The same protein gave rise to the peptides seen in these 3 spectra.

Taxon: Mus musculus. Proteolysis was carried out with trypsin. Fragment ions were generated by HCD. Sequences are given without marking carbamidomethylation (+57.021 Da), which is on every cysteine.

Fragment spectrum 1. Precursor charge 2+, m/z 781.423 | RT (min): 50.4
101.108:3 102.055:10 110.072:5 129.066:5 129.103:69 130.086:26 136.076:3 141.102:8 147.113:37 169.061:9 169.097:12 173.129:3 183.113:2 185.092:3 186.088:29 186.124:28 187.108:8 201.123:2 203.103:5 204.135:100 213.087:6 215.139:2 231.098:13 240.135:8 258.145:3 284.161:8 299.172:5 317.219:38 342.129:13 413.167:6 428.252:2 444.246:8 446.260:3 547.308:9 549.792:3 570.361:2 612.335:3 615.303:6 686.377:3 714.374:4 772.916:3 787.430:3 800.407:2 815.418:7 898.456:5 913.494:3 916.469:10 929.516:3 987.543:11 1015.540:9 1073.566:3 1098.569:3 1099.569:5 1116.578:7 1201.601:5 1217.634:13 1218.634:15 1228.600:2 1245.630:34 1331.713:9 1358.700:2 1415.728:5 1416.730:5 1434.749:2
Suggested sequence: GQICRVTTVTEIGK - 0.99
Fragment ions: imm(K) = 101.108; imm(E) = 102.055; y1-H2O = 129.103; y1-NH3 = 130.086; y1 = 147.113; b2-NH3 = 169.061; internal-VT-CO = 173.129; internal-VT-H2O = 183.113; internal-TT-H2O = 185.092; b2 = 186.088; y2-H2O = 186.124; y2-NH3 = 187.108; internal-VT = 201.123; internal-TT = 203.103; y2 = 204.135; internal-TE-H2O = 213.087; internal-TE = 231.098; b3 = 299.172; y3 = 317.219; y4-H2O = 428.252; y4 = 446.260; y5 = 547.308; b10-H2O++ = 549.792; b5 = 615.303; a6 = 686.377; b6 = 714.374; precursor-NH3++ = 772.916; a7 = 787.430; b7 = 815.418; b8-H2O = 898.456; b8 = 916.469; a9 = 987.543; b9 = 1015.540; b10-H2O = 1098.569; b10-NH3 = 1099.569; b10 = 1116.578; a11 = 1217.634; a11 iso1 = 1218.634; b11-NH3 = 1228.600; b11 = 1245.630; b12 = 1358.700; b13 = 1415.728; b13 iso1 = 1416.730

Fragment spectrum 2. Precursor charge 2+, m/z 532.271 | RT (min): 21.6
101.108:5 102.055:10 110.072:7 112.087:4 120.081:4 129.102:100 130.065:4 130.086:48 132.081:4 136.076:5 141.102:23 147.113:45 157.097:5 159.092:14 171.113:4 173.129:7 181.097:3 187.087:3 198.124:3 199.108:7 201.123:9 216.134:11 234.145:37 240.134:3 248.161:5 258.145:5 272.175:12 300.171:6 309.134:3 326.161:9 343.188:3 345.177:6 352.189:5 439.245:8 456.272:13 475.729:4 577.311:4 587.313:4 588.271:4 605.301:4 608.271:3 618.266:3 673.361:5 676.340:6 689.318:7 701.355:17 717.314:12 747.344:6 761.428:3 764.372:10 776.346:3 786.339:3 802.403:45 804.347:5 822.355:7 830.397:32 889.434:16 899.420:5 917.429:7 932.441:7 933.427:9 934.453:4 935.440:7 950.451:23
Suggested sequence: IWRMNESK - 0.99
Fragment ions: imm(K) = 101.108; imm(E) = 102.055; imm(R-NH3) = 112.087; y1-H2O = 129.102; y1-NH3 = 130.086; y1 = 147.113; imm(W) = 159.092; y2-H2O = 216.134; y2 = 234.145; a2 = 272.175; b2 = 300.171; internal-WR = 343.188; y3-H2O = 345.177; b3-NH3 = 439.245; b3 = 456.272; y7++ = 475.729; b4 = 587.313; internal-WRMN = 588.271; y5 = 608.271; a5 = 673.361; b5 = 701.355; y6-NH3 = 747.344; y6 = 764.372; a6 = 802.403; b6 = 830.397; a7 = 889.434; b7-H2O = 899.420; b7 = 917.429; y7-H2O = 932.441; y7-NH3 = 933.427; y7 = 950.451

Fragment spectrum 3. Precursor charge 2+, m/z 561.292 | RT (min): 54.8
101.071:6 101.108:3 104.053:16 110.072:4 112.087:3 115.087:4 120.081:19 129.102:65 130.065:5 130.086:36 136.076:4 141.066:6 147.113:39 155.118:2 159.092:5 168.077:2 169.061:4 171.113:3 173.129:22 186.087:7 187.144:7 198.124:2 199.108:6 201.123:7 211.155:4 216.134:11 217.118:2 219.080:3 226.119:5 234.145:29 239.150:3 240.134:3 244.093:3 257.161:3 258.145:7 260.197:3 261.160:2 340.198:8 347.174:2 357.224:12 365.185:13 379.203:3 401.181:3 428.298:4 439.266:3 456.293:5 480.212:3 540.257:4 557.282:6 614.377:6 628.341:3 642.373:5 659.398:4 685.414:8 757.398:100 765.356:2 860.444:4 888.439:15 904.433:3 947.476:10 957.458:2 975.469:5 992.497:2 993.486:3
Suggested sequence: SIRVWDMSK - 0.99
Fragment ions: imm(K) = 101.108; imm(M) = 104.053; imm(R-NH3) = 112.087; y1-H2O = 129.102; y1-NH3 = 130.086; y1 = 147.113; imm(W) = 159.092; a2 = 173.129; b2 = 201.123; y2-H2O = 216.134; y2-NH3 = 217.118; internal-MS = 219.080; y2 = 234.145; b3-NH3 = 340.198; y3-H2O = 347.174; b3 = 357.224; y3 = 365.185; b6++ = 379.203; internal-VWD = 401.181; a4 = 428.298; b4-NH3 = 439.266; b4 = 456.293; y4 = 480.212; internal-RVWD = 557.282; a5 = 614.377; b5 = 642.373; b6 = 757.398; y6 = 765.356; a7 = 860.444; b7 = 888.439; y7-NH3 = 904.433; a8 = 947.476; b8-H2O = 957.458; b8 = 975.469

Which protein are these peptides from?
Coatomer subunit alpha (Copa, Q8CIE6).

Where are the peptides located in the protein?
IWRMNESK (231-238), SIRVWDMSK (272-280), GQICRVTTVTEIGK (1198-1211).

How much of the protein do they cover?
They cover 31 of 1224 residues (3%).